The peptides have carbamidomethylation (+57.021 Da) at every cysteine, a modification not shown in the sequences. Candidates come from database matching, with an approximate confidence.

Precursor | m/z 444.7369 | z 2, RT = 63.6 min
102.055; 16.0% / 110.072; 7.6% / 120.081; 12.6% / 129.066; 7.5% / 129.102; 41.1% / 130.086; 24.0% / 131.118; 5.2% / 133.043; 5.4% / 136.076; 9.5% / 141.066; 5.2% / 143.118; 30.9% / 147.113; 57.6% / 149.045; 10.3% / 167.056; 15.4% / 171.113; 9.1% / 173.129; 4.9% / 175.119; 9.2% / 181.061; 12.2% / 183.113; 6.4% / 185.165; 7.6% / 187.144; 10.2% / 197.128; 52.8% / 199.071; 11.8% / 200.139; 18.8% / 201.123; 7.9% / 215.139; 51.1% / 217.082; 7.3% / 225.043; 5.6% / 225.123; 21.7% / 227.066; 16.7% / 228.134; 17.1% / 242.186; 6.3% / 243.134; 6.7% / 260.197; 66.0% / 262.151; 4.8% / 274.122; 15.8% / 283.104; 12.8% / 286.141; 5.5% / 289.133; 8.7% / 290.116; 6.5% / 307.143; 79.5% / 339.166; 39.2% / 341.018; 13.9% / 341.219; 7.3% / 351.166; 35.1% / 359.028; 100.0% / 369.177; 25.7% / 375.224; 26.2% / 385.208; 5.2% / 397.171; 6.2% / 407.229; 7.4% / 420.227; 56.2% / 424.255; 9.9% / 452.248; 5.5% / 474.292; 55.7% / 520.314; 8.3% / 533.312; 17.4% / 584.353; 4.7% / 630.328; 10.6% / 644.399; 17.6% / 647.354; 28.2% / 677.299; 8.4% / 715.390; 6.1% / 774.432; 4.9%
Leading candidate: EDGIVDLK
Estimated confidence: secure
Lower-ranked matches: none
Mass error: -0.9 ppm
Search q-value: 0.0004
Residues whose order the peaks leave open: E1-D2, G3-I4
Matched peaks:
102.055 a1
129.102 y1-H2O
130.086 y1-NH3
147.113 y1
217.082 a2
227.066 b2-H2O
242.186 y2-H2O
260.197 y2
286.141 int DGI
375.224 y3
385.208 int DGIV
397.171 b4-H2O
474.292 y4
644.399 y6

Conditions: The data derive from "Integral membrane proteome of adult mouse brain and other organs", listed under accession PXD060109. The biological material was derived from Mus musculus. Sample conditions: genotype: wild type; material: kidney; extract: integral membrane fraction (carbonate-extracted); time: adult. Proteins were subjected to digestion with trypsin.